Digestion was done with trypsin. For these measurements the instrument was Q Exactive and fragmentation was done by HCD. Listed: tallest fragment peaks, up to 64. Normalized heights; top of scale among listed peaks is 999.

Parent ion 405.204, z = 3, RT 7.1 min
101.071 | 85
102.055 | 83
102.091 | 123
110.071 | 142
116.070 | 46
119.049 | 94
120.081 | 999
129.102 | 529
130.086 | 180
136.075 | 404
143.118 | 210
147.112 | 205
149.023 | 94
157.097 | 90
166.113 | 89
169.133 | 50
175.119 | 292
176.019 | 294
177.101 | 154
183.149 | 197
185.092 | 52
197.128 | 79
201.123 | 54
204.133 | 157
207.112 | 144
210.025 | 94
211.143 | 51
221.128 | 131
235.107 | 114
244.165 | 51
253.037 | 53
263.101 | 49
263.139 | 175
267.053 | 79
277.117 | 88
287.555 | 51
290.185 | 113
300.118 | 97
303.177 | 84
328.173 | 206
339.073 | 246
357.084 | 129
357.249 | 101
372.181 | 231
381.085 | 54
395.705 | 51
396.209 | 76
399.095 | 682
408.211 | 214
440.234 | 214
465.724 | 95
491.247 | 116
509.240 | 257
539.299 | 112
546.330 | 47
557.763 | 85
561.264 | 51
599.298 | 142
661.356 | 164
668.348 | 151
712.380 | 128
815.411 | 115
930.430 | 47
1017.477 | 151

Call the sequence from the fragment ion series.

Neutral mass 1212.590 Da (precursor m/z 405.204, 3+).

y-ion ladder, read starting at the C-terminus, from H2O plus a proton (19.018):
y1 175.119: +156.101 = R
y2 303.177: +128.058 = Q
y3 440.234: +137.057 = H
y4 539.299: +99.065 = V
y5 668.348: +129.049 = a gap consistent with E
y6 815.411: +147.063 = F
y7 930.430: +115.019 = D
y8 1017.477: +87.047 = S
End of the y ladder to MH+: 196.12 = a gap (could be P + V, in either order)

Together the steps give <gap 196.12>SDF<gap 129.049>VHQR, with each open stretch written as its mass.

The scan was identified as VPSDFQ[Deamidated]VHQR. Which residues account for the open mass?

Gap 196.12 -> VP (196.121)
Gap 129.049 -> Q[Deamidated] (129.043)
Total: 1212.589 Da calculated, 1212.590 Da from the precursor.

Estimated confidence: 0.99
Ions assigned: imm Q 101.071 | imm H 110.071 | imm F 120.081 | a2 169.133 | y1 175.119 | b2 197.128 | internal-PSD 300.118 | y2 303.177 | y9+++ 372.181 | y6++ 408.211 | y3 440.234 | y7++ 465.724 | y8++ 509.240 | y4 539.299 | y9++ 557.763 | y5 668.348 | y6 815.411 | y7 930.430 | y8 1017.477